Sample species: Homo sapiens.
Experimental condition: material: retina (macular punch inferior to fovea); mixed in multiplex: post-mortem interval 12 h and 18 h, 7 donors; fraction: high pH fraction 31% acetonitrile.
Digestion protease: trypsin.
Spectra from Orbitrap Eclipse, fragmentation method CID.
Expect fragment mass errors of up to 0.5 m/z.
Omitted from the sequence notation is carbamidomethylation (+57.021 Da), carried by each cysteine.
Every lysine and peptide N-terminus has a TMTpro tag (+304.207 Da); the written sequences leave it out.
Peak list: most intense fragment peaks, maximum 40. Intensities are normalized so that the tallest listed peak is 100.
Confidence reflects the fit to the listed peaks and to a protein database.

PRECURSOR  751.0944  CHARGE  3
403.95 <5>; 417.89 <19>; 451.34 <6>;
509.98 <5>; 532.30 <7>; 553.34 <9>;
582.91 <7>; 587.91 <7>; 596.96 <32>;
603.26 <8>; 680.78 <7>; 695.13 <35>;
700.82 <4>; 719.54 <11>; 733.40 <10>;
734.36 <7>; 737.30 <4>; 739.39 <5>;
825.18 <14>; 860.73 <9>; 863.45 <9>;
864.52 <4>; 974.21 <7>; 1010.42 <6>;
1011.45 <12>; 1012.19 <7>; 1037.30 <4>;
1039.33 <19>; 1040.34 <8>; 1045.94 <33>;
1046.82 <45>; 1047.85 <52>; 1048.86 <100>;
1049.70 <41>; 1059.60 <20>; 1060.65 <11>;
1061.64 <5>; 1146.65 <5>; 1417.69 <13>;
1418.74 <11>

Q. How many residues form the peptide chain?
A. 16 residues.

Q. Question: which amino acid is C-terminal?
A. The residue is arginine (R).

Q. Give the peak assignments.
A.
* 417.89 = b2(2+)
* 509.98 = b4(2+)
* 532.30 = y5
* 553.34 = b5(2+)
* 596.96 = b6(2+)
* 603.26 = y6
* 695.13 = b8(2+)
* 733.40 = y7-17
* 825.18 = b10(2+)
* 860.73 = b11(2+)
* 863.45 = y8
* 864.52 = y8 M+1
* 1039.33 = b15(2+)
* 1059.60 = y10
* 1060.65 = y10 M+1
* 1146.65 = y11
* 1417.69 = y14
* 1418.74 = y14 M+1

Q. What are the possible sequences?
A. PKPSSSPVIFAGGQDR (confidence 0.99)

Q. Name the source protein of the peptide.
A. Poly(rC)-binding protein 2 (PCBP2, Q15366), residues 184 to 199.

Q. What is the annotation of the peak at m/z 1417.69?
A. That peak, m/z 1417.69, is y14: the last 14 residues (PSSSPVIFAGGQDR), charge 1+.